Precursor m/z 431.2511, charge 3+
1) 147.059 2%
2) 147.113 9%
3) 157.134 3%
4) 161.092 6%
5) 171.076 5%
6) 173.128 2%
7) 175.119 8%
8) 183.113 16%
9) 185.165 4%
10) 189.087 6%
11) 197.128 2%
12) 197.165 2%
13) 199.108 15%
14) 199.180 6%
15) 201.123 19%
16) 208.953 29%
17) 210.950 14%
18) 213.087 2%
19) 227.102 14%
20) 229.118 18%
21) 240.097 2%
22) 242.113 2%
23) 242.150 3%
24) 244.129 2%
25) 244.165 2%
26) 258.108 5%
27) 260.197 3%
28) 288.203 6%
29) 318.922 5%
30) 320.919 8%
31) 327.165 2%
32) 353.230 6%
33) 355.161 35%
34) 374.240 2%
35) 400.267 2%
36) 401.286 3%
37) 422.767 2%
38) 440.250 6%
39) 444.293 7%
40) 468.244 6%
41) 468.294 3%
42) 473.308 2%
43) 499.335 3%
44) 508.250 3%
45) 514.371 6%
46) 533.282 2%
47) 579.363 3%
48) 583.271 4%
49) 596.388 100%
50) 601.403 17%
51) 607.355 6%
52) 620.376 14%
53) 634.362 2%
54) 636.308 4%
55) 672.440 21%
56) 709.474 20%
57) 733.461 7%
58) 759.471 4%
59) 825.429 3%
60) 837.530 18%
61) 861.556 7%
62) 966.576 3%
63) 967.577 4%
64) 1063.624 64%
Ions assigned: 147.113 = y1, 244.165 = y2, 400.267 = y3, 499.335 = y4, 596.388 = y5, 709.474 = y6, 837.530 = y7, 966.576 = y8, 1063.624 = y9, 229.118 = b2, 583.271 = b5, 579.363 = y5-NH3, 201.123 = a2, 197.128 = int PV, 199.108 = int PE-CO, 213.087 = int DP, 227.102 = int PE, 240.097 = int EQ-H2O, 242.150 = int QL, 258.108 = int EQ, 353.230 = int PVR, 355.161 = int PEQ, 468.244 = int PEQL
Match: LDPEQLPVRPK
Match probability: 0.99
Other possibilities: none found
Modified residues: none
Theoretical neutral mass: 1290.7296 Da
Error: +1.5 ppm
Explained intensity: 58%
Bond coverage: 9 of 10
Species: Mus musculus
Measured neutral mass: 1290.731 Da
Order not fixed by the main ion series: L1-D2

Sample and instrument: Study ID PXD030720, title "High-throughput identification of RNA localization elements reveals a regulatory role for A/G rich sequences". Source species: Mus musculus. The sample: material: RNA pull-down eluate from differentiated neuronal cell lysate; extract: desthiobiotinylated RNA affinity purification. Proteins were proteolysed with trypsin. Measured on Q Exactive HF. Multiply charged fragments may be listed at their singly charged m/z, since the data were charge-deconvoluted.